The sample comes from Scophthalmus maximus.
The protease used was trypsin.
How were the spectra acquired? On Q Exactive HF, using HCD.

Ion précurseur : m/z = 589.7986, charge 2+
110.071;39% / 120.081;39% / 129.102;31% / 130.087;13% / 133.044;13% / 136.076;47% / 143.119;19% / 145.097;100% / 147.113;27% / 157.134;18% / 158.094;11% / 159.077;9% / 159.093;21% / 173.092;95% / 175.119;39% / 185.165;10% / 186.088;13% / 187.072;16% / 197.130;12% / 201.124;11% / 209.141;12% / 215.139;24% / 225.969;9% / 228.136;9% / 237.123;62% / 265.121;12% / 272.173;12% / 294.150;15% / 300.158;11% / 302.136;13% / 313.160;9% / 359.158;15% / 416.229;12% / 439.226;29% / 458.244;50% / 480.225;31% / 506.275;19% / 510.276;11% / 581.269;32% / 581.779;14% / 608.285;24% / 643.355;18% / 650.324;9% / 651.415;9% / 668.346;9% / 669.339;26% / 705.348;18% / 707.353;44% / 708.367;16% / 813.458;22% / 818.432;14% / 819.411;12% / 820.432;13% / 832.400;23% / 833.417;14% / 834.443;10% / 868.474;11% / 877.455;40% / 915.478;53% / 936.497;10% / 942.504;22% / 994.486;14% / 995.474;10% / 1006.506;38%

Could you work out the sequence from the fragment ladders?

Neutral precursor mass: 1177.583 Da, from m/z 589.7986 at charge 2+.

The y series is read from the C-terminus and starts from water plus a proton (19.018):
y1 147.113: +128.095 = K
y2 294.150: +147.037 = M(+15.99)
y3 480.225: +186.075 = W
y4 608.285: +128.060 = Q
y5 707.353: +99.068 = V
y6 820.432: +113.079 = L/I
y7 877.455: +57.023 = G
y8 1006.506: +129.051 = E
From the last y ion to the whole peptide (MH+): 172.08 = possibly A + T (order not shown)

b series, reading in from the N-terminus, initial value a proton (1.007):
b2 173.092: +172.085 = possibly A + T (order not shown)
b3 302.136: +129.044 = E
b4 359.158: +57.022 = G

These steps get as far as (172.085 Da)EGLVQWM(ox)K, leaving the gaps open. Leu and Ile weigh the same, so both are written L.

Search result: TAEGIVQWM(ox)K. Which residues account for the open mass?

172.085 = TA (calculated 172.085)
Calculated mass 1177.580 Da; observed 1177.583 Da.

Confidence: 0.99
Annotated peaks: 147.113 is y1+; 294.150 is y2+; 480.225 is y3+; 608.285 is y4+; 707.353 is y5+; 820.432 is y6+; 877.455 is y7+; 439.226 is y7++; 1006.506 is y8+; 173.092 is b2+; 302.136 is b3+; 359.158 is b4+; 129.102 is y1-H2O+; 130.087 is y1-NH3+; 416.229 is y3-CH4SO+; 643.355 is y5-CH4SO+; 813.458 is y7-CH4SO+; 942.504 is y8-CH4SO+; 145.097 is a2+; 159.093 is imm W